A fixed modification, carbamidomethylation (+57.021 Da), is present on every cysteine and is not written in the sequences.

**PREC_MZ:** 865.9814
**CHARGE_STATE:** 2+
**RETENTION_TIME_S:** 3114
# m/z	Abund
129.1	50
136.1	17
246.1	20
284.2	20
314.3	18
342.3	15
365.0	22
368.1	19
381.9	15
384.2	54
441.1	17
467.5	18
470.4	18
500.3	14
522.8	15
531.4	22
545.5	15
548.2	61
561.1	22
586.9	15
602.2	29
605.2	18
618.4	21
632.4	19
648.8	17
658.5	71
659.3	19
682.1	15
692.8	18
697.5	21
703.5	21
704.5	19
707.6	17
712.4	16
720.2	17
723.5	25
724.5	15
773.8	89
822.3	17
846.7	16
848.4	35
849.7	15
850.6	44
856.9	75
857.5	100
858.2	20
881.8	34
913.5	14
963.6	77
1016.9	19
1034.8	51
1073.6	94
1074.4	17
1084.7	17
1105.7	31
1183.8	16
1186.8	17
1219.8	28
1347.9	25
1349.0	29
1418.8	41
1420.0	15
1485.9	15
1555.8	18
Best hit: ALKAQNAALFASIEQR (confidence 0.99)
Theoretical neutral mass: 1729.9475 Da; Error: +0.4 ppm; Matched intensity: 36%; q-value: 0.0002; Neutral mass: 1729.948 Da
Peak annotations: 773.8: y(14)^2, 963.6: y(8), 856.9: prec-H2O^2, 384.2: b(4), 1034.8: y(9), 850.6: y(7), 1418.8: y(13), 881.8: b(9), 1105.7: y(10), 1219.8: y(11), 1347.9: y(12), 697.5: b(7), 703.5: y(6), 632.4: y(5), 1186.8: b(12), 1420.0: y(13) iso1, 545.5: y(4)

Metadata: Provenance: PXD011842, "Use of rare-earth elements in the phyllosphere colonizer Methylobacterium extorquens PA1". Sample species: Methylorubrum extorquens PA1. The study examines how rare-earth elements such as La3+ regulate methanol dehydrogenases and other proteins in the phyllosphere bacterium Methylobacterium extorquens PA1. Proteomes of bacteria recovered from Arabidopsis thaliana leaves (in planta) were compared with those of bacteria grown on plates, and La3+-regulated proteins were identified in defined media. Experimental condition: strain: PA1; material: bacterial cells. Protease used: trypsin. Note that the data were acquired on Orbitrap Fusion with HCD fragmentation. MS2 resolution: low (0.5 m/z tolerance).